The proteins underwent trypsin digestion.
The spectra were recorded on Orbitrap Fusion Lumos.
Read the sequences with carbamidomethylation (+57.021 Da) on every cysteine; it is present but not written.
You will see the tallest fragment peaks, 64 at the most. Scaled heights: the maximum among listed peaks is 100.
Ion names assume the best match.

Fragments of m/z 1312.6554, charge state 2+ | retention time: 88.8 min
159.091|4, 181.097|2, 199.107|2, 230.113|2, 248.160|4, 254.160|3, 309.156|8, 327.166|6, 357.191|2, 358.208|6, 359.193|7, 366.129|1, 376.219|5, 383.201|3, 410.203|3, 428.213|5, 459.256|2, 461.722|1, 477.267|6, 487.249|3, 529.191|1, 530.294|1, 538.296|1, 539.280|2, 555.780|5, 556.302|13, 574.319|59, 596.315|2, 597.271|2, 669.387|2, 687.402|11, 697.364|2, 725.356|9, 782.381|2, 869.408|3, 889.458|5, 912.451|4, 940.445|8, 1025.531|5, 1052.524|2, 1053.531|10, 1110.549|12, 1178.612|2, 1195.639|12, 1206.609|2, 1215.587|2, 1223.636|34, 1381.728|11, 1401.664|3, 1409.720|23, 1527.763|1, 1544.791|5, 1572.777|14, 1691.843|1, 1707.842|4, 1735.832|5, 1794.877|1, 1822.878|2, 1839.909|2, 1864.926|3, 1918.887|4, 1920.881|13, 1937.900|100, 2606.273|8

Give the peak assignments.
ion	m/z
y2	248.160
y3	376.219
y4	477.267
y5	574.319
y6	687.402
y8	889.458
y9	1052.524
y10	1215.587
y11	1401.664
b2	254.160
b3	383.201
b6	596.315
b7	725.356
b8	782.381
b9	869.408
b10	940.445
b11	1053.531
b12	1110.549
b12++	555.780
b13	1223.636
b14	1409.720
b15	1572.777
b16	1735.832
b17	1822.878
b18	1937.900
y3-H2O	358.208
y3-NH3	359.193
y4-H2O	459.256
y6-H2O	669.387
b13-NH3	1206.609
b18-NH3	1920.881
a7	697.364
a10	912.451
a11	1025.531
a13	1195.639
a14	1381.728
a15	1544.791
a16	1707.842
a17	1794.877
int PT-H2O	181.097
int PT	199.107
int TQ	230.113
int PTQ-H2O	309.156
int PTQ	327.166
int GLW	357.191
int YSD	366.129
int PTQT	428.213
int YYSD	529.191
imm W	159.091

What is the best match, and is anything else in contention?
RPEAAAEGSALGLWYYSDIPTQTK, confident, 99%

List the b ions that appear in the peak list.
b2, b3, b6, b7, b8, b9, b10, b11, b12, b13, b14, b15, b16, b17 and b18.